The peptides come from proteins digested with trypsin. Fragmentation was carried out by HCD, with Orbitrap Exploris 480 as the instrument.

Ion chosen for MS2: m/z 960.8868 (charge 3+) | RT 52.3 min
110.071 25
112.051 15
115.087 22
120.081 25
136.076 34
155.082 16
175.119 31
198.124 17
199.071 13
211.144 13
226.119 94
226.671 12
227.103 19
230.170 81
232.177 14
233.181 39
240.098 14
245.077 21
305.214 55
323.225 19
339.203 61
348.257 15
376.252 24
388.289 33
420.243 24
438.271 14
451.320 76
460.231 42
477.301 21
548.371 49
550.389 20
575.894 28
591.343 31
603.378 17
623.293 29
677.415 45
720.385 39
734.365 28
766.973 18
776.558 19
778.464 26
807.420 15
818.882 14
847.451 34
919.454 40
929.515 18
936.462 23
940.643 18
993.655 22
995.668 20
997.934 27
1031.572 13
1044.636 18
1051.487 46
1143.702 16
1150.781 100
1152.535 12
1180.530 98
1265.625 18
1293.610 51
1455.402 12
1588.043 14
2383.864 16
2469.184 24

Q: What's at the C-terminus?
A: Lysine, symbol K.

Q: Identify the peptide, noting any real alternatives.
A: (tmtpro)-ATNESEDEIPQLVPIGK(tmtpro)K(tmtpro) (prob. 99%)

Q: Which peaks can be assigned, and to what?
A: y1 at 451.320; y3 at 940.643; y5 at 1150.781; y5++ at 575.894; y9 at 1588.043; b1 at 376.252; b2 at 477.301; b3 at 591.343; b4 at 720.385; b5 at 807.420; b6 at 936.462; b7 at 1051.487; b8 at 1180.530; b9 at 1293.610; a1 at 348.257; a8 at 1152.535; a9 at 1265.625; internal IPQ at 339.203; internal PQLV at 438.271; cleaved tag at 305.214

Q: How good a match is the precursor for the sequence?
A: Since the calculated m/z is 960.8881, the error works out to -1.4 ppm.